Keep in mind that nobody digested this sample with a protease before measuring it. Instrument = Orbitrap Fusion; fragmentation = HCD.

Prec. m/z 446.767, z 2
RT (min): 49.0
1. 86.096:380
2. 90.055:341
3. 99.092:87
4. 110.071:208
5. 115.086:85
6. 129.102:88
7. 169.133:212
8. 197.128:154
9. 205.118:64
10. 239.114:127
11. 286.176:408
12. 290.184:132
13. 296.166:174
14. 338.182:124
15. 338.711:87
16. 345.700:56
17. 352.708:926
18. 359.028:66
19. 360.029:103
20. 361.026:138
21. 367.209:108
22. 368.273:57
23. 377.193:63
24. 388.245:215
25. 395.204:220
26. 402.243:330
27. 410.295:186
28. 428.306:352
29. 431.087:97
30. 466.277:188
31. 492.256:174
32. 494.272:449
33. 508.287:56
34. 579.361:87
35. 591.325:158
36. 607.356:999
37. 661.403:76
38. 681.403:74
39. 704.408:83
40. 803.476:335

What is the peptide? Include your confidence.
GVTHVIPVA
Certainty: 99%

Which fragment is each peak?
- 86.096: imm. L/I
- 90.055: y1
- 110.071: imm. H
- 129.102: a2
- 169.133: internal-PV-CO
- 197.128: internal-PV
- 239.114: internal-TH
- 286.176: y3
- 338.182: internal-VTH
- 352.708: b7 2+
- 367.209: a4
- 377.193: b4-H2O
- 395.204: b4
- 402.243: b8 2+
- 466.277: a5
- 494.272: b5
- 579.361: a6
- 607.356: b6
- 704.408: b7
- 803.476: b8

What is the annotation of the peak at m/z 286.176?
You are looking at y3 at m/z 286.176, which corresponds to the last 3 residues (PVA), charge 1+.